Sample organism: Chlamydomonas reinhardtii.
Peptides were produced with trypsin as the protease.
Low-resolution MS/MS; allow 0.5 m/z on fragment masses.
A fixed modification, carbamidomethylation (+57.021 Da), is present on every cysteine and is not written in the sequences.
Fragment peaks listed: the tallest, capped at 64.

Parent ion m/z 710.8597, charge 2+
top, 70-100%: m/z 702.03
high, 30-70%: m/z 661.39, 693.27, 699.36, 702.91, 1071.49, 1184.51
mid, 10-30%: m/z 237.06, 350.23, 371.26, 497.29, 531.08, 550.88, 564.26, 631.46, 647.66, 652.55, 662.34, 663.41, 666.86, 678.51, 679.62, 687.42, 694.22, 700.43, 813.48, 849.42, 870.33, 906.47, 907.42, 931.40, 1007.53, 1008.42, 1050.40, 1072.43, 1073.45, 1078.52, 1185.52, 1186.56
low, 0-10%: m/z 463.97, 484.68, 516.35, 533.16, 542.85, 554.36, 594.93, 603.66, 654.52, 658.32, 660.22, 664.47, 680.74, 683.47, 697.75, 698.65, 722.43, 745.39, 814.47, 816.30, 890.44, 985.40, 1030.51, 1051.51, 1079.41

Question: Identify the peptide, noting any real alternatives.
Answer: VHISNGNPACPVR
Confidence in the match: 99%

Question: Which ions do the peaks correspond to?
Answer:
237.06: b_2
350.23: b_3
371.26: y_3
531.08: y_4
533.16: b_5-H2O
661.39: y_12++
699.36: y_6
700.43: y_6 isotope
702.03: parent-H2O++
722.43: b_7
813.48: y_7
870.33: y_8
890.44: b_9
1050.40: b_10
1051.51: b_10 isotope
1071.49: y_10
1072.43: y_10 isotope
1184.51: y_11
1185.52: y_11 isotope

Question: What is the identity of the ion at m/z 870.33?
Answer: That's y_8 at m/z 870.33, in other words the last 8 residues (GNPACPVR), charge 1+.